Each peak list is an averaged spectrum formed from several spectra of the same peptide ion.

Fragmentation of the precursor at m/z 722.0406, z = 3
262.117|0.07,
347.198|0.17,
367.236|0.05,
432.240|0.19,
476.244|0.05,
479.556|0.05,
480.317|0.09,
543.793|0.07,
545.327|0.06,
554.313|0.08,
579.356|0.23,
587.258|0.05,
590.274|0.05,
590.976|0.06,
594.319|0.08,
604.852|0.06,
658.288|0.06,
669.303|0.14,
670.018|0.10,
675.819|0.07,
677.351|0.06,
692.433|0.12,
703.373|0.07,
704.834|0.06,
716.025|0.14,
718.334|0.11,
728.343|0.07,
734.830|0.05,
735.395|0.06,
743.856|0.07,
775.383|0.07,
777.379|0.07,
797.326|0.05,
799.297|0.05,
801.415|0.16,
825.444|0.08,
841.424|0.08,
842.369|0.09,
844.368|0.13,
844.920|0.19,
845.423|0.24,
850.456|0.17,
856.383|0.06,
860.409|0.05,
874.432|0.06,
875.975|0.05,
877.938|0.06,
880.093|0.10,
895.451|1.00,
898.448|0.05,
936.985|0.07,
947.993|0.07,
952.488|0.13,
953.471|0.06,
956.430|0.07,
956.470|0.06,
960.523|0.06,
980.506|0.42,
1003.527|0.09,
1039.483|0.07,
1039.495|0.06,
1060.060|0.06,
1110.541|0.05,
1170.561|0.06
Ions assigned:
| m/z | ion |
|---|---|
| 262.117 | b3 |
| 432.240 | y4 |
| 476.244 | b5 |
| 543.793 | y10^2+ |
| 545.327 | y5 |
| 703.373 | y7 |
| 716.025 | prec-18^3+ |
| 777.379 | b8 |
| 801.415 | y14^2+ |
| 844.920 | y15^2+ |
| 845.423 | y15^2+ M+1 |
| 850.456 | y8 |
| 895.451 | y16^2+ |
| 980.506 | y18^2+ |
Match: GFGITSTLWDHVFGTLPSTK - firm
Molecular formula: C101H150N24O29 | Theoretical neutral mass: 2163.1001 Da

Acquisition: The analysed material came from Zea mays. How were the ions fragmented? By CID.